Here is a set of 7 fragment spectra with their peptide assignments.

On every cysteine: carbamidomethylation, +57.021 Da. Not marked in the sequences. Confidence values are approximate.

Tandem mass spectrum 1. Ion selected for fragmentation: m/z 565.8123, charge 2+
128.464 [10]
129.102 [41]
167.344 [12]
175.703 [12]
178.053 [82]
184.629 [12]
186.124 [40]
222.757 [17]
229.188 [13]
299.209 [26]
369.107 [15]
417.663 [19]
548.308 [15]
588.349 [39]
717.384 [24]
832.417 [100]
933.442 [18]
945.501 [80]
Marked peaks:
- 588.349: y6
- 717.384: y7 +E
- 832.417: y8 +D
- 945.501: y9 +I
- 186.124: b2 +GK
- 299.209: b3 +I
Best hit: GKIDEGAATLR
Est. probability: 0.90
PTMs: none
Observed mass: 1129.610 Da

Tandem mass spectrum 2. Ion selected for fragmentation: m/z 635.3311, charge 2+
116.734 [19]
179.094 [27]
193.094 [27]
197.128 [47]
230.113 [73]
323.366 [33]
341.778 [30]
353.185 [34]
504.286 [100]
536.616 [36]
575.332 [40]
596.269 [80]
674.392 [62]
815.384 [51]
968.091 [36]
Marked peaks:
- 504.286: y4
- 674.392: y6 +VA
- 353.185: b3 +(pyro)-QLQ
- 596.269: b5 +NE
- 197.128: a2
Best hit: (pyro)-QLQNEVAPIM(ox)K
Est. probability: 0.90
PTMs: cyclisation to pyroglutamate on the N-terminus and oxidation on M10
Observed mass: 1268.648 Da

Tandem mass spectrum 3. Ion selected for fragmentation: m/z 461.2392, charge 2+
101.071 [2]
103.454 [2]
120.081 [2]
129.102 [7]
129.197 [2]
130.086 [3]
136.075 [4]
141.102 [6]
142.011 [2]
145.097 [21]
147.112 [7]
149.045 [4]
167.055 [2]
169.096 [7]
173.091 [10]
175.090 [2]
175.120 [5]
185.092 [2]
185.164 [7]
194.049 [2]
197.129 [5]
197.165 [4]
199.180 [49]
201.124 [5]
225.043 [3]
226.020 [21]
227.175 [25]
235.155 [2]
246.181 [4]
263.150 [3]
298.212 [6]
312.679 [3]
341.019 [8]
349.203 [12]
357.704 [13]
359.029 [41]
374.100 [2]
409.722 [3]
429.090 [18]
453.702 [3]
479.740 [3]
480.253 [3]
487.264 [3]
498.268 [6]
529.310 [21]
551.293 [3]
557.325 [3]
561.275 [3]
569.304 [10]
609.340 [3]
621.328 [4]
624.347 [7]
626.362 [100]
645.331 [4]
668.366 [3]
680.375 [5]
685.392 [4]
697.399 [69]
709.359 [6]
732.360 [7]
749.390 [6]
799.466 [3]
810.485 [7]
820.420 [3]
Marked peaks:
- 147.112: y1 +K
- 246.181: y2 +V
- 621.328: y5 +DM(ox)L
- 749.390: y6 +Q
- 820.420: y7 +A
- 173.091: b2 +TA
- 129.102: y1-H2O
- 130.086: y1-NH3
- 557.325: y5-CH4SO
- 732.360: y6-NH3
- 145.097: a2
- 101.071: immonium Q
Best hit: TAQDM(ox)LVK
Est. probability: 0.90
PTMs: oxidation on M5
Observed mass: 920.464 Da

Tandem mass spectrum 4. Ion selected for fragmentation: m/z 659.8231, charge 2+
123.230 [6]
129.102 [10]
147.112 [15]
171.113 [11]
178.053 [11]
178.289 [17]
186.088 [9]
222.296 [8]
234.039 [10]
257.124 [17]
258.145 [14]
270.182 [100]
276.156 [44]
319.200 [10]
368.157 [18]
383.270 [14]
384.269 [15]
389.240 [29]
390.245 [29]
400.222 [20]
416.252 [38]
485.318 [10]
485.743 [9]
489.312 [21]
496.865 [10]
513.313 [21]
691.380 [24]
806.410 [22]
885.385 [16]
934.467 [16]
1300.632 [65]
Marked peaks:
- 147.112: y1 +K
- 319.200: y3 +TA
- 416.252: y4 +P
- 691.380: y7 +FGA
- 806.410: y8 +D
- 934.467: y9 +Q
- 257.124: b3 +QAG
- 129.102: y1-H2O
- 368.157: b4-NH3
- 885.385: b9-H2O
Best hit: QAGQQDFGAPTAK
Est. probability: 0.99
PTMs: none
Observed mass: 1317.632 Da

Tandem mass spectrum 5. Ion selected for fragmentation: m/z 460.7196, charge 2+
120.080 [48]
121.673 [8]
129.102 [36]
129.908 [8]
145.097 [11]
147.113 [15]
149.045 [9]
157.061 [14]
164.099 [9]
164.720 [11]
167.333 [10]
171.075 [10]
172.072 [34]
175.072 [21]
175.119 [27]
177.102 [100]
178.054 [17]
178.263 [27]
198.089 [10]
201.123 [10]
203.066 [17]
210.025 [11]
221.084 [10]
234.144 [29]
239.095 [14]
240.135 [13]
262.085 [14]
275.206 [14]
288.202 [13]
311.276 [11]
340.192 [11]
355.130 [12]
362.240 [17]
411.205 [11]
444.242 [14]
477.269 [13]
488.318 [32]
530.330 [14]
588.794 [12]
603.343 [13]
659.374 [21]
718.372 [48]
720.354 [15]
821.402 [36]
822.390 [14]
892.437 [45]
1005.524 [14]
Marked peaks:
- 175.119: y1 +R
- 288.202: y2 +I
- 488.318: y4 +SI
- 603.343: y5 +D
- 718.372: y6 +D
- 203.066: b2 +SD
- 175.072: a2
Best hit: SDDDSIIR
Est. probability: 0.98
PTMs: none
Observed mass: 919.425 Da

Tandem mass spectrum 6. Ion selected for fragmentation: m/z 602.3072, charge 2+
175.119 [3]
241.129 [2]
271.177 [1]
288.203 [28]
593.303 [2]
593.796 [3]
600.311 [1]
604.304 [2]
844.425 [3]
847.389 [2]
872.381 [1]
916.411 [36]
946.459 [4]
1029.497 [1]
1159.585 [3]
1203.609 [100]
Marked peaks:
- 175.119: y1 +R
- 288.203: y2 +L
- 604.304: y5 +SND
- 847.389: y7 +NE
- 946.459: y8 +V
- 600.311: b5
- 916.411: b8 +SND
- 1029.497: b9 +L
- 271.177: y2-NH3
- 241.129: b2-NH3
- 593.303: p-H2O++
- 593.796: p-NH3++
- 1203.609: p
Best hit: TRVNESNDLR
Est. probability: 0.99
PTMs: none
Observed mass: 1202.600 Da

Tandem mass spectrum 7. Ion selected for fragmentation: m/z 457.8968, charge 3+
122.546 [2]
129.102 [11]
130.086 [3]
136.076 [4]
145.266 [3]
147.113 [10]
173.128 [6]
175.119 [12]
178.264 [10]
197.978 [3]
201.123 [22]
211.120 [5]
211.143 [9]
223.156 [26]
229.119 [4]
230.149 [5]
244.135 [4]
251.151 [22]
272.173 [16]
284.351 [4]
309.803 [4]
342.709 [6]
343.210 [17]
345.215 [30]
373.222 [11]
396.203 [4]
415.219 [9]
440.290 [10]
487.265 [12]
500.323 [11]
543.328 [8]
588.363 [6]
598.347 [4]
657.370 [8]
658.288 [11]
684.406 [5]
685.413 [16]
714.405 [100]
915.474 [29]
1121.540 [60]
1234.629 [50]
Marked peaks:
- 175.119: y1 +R
- 487.265: y4 +PSQ
- 244.135: y4++
- 714.405: y6 +AR
- 415.219: y7++ +D
- 1121.540: y9 +YE
- 1234.629: y10 +L
- 251.151: b2 +HL
- 658.288: b5 +YED
- 396.203: b3-H2O
- 223.156: a2
- 136.076: immonium Y
Best hit: HLYEDARPSQR
Est. probability: 0.99
PTMs: none
Observed mass: 1370.669 Da

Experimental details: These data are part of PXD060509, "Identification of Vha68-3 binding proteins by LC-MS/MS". The biological source of the sample is Drosophila melanogaster. Digest: trypsin. Measurements were performed with Orbitrap Fusion Lumos as the instrument. Processing: isotope clusters collapsed and converted to charge 1; other peaks left as measured.